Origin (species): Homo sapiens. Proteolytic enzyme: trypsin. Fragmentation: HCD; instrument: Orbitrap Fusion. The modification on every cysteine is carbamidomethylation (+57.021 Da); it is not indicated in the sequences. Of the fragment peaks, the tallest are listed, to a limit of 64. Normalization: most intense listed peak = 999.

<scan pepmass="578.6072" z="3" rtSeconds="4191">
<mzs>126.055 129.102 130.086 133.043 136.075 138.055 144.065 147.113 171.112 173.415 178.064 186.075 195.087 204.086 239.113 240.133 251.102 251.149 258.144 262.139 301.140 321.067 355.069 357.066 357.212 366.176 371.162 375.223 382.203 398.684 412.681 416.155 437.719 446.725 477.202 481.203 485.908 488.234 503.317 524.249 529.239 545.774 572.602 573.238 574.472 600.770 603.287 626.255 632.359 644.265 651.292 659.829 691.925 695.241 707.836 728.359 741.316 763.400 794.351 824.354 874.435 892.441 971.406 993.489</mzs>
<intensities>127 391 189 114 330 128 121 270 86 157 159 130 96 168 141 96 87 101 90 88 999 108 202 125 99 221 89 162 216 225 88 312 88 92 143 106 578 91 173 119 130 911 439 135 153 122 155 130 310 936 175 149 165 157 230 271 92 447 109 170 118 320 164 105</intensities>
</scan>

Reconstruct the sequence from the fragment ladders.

From precursor m/z 578.6072 and charge 3+, the neutral mass comes to 1732.800 Da.

y series, read from the C-terminus, starting from water plus a proton (19.018):
y1 147.113: +128.095 = K
y3 375.223: +228.110 = a gap that fits D + L/I, or E + V, or M + P (order open)
y4 503.317: +128.094 = K
y5 632.359: +129.042 = E
y6 763.400: +131.041 = M
y7 892.441: +129.041 = E
y8 993.489: +101.048 = T
Step from the last y ion to MH+: 740.32 = a gap, not read here

Reading the b ions from the N-terminus, with a proton (1.007) as the start:
b ion 416.155: +415.148 = a gap, not read here
b ion 529.239: +113.084 = L/I
b ion 644.265: +115.026 = D
b ion 741.316: +97.051 = P
b ion 971.406: +230.090 = a gap that fits E + T, or M + V (order open)

These steps get as far as (415.148 Da)LDPTEMEK(228.110 Da)K, leaving the gaps open. L stands for leucine or isoleucine, which have the same mass.

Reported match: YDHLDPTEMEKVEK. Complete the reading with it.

The gap of 415.148 is YDH, calculated 415.149.
The gap of 228.110 is VE, calculated 228.111.
Calculated mass 1732.798 Da; observed 1732.800 Da.

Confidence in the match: very strong
Fragment ions: y1-H2O at 129.102, y1-NH3 at 130.086, imm Y at 136.075, y1 at 147.113, a2 at 251.102, HL internal at 251.149, y2-H2O at 258.144, y3-H2O at 357.212, DHL internal at 366.176, b6^2 at 371.162, y3 at 375.223, y6^2 at 382.203, b7-H2O^2 at 412.681, b3 at 416.155, y7-H2O^2 at 437.719, y7^2 at 446.725, b8-H2O^2 at 477.202, DHLD internal at 481.203, y12^3 at 485.908, y4 at 503.317, y13^3 at 524.249, b4 at 529.239, y9^2 at 545.774, precursor-H2O^3 at 572.602, y10^2 at 603.287, b5-H2O at 626.255, y5 at 632.359, b5 at 644.265, y11^2 at 659.829, y12^2 at 728.359, b6 at 741.316, y6 at 763.400, b13^2 at 794.351, b7-H2O at 824.354, y7-H2O at 874.435, y7 at 892.441, b8 at 971.406, y8 at 993.489